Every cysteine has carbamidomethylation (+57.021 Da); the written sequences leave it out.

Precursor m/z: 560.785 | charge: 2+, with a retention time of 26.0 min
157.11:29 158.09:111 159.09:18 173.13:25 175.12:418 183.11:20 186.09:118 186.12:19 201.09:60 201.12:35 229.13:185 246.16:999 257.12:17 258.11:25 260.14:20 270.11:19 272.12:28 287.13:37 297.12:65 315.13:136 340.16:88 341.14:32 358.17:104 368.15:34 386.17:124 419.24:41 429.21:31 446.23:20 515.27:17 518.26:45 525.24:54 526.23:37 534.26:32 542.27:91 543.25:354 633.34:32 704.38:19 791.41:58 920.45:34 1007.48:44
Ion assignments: {"y1 +R": 175.12, "y3 +FP": 419.24, "y4 +D": 534.26, "y5 +V": 633.34, "y6 +A": 704.38, "y7 +S": 791.41, "y8 +E": 920.45, "y9 +S": 1007.48, "b2 +LS": 201.12, "y1-H2O": 157.11, "y1-NH3": 158.09, "b2-H2O": 183.11, "a2": 173.13}
Shortlist:
  LSESAVDFPR | near certain, 99%
Modified residues: none | Calculated monoisotopic mass: 1119.5560 Da | Matched intensity: 24% | Backbone bonds with an ion: 8 of 9 | Precursor neutral mass: 1119.555 Da

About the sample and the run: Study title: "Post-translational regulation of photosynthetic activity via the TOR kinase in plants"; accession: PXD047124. The sample analysed here came from Nicotiana benthamiana. Conditions of this sample: material: leaf; treatment: biotin labelling; time: 30 min; extract: streptavidin enrichment of biotinylated proteins. Proteolysis: trypsin. MS2 spectra: HCD, acquired on Q Exactive.